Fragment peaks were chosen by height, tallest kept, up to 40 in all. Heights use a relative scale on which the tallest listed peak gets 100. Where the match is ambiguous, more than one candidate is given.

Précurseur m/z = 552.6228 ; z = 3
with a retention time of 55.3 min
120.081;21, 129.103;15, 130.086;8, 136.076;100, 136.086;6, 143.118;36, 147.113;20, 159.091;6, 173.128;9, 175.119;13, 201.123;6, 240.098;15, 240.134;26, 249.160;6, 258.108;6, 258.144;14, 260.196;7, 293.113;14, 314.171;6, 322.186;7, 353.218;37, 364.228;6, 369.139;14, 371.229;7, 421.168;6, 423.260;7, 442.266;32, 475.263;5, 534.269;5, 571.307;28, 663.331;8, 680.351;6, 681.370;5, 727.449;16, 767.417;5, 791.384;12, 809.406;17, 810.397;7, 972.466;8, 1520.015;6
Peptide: [+57.0215]-LSLAEIYEQEYIK
Estimated probability: 75%
Could also be: another sequence or form (prob. 25%)
Precursor neutral mass: 1654.847 Da
Fragment annotation: 147.113 -> y_1, 260.196 -> y_2, 423.260 -> y_3, 809.406 -> y_6, 972.466 -> y_7, 258.144 -> b_2, 371.229 -> b_3, 442.266 -> b_4, 571.307 -> b_5, 129.103 -> y_1-H2O, 130.086 -> y_1-NH3, 663.331 -> y_5-NH3, 534.269 -> y_8-H2O^2, 240.134 -> b_2-H2O, 353.218 -> b_3-H2O, 143.118 -> a_1, 173.128 -> int. SL-CO, 201.123 -> int. SL, 240.098 -> int. EQ-H2O, 258.108 -> int. EQ, 293.113 -> int. YE, 314.171 -> int. LAE, 421.168 -> int. YEQ, 136.076 -> Imm-Y

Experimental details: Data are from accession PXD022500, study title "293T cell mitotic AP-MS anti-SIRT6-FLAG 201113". Organism: Homo sapiens. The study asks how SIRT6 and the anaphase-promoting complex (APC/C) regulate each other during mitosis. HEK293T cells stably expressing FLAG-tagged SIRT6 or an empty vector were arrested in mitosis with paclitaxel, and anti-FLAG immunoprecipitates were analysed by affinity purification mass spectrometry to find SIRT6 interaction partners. Experimental condition: strain: HEK293T; material: cells; treatment: paclitaxel (mitotic arrest); time: mitosis; medium: DMEM with 10% fetal bovine serum; extract: anti-FLAG immunoprecipitation, in-gel digest. Proteolysis was carried out with trypsin. Recorded with HCD fragmentation (instrument: Q Exactive HF).